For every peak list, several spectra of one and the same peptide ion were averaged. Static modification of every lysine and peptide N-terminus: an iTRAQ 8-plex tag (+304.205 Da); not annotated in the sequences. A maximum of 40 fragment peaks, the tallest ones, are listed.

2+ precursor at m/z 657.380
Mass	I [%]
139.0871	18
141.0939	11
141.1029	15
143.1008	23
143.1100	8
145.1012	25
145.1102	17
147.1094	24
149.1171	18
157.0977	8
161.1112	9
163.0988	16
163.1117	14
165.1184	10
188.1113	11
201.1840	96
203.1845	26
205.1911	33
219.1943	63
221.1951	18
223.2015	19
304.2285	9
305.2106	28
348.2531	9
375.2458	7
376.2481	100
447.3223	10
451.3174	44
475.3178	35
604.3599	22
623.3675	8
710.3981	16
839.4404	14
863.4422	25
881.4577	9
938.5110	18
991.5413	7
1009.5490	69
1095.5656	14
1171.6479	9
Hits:
#1 AVESGDK, probability 99%
PTMs: only the fixed ones
Monoisotopic mass: 1312.7448 Da
Matched intensity: 35%
Backbone bonds with an ion: 5 of 6
Source protein: Small ribosomal subunit protein uS19 (rpsS, P0A7U3)
Protein positions: 22-28
Species: Escherichia coli
Residues the ladder does not order: G5-D6
Peak annotations: 451.32 y1, 623.37 y3, 710.40 y4, 839.44 y5, 938.51 y6, 376.25 b1, 475.32 b2, 604.36 b3, 863.44 b6, 348.25 a1, 447.32 a2, 305.21 intact tag

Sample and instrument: Derived from Escherichia coli. Fragmentation technique: HCD.